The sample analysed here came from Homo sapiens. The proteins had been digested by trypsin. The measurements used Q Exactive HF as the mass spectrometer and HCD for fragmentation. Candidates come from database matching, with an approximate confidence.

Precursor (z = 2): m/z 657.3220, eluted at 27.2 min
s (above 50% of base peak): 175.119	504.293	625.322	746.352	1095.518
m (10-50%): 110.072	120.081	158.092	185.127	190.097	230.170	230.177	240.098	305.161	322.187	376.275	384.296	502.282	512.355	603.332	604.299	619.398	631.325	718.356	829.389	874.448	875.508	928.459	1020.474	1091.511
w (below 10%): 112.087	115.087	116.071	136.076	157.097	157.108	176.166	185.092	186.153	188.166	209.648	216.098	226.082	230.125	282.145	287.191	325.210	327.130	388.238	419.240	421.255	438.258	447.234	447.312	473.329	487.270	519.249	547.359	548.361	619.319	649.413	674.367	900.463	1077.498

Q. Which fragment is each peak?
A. 175.119: y(1) | 322.187: y(2) | 421.255: y(3) | 287.191: b(1) | 388.238: b(2) | 502.282: b(3) | 631.325: b(4) | 746.352: b(5) | 157.108: y(1)-H2O | 158.092: y(1)-NH3 | 305.161: y(2)-NH3 | 504.293: y(4)-CH4SO | 619.319: y(5)-CH4SO | 829.389: b(6)-CH4SO | 928.459: b(7)-CH4SO | 603.332: a(4) | 718.356: a(5) | 625.322: parent-CH4SO^2+ | 112.087: imm(R-NH3) | 120.081: imm(F) | 230.170: intact tag

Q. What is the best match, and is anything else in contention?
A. [TMT6plex]-GTNEDM[Oxidation]VFR, probability 0.99

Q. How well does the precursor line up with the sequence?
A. The deviation from the calculated m/z of 657.3215 is +0.8 ppm.

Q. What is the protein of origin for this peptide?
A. EGF-like repeat and discoidin I-like domain-containing protein 3 (EDIL3, O43854), residues 264 to 272.

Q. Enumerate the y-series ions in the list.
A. y1, y2 and y3.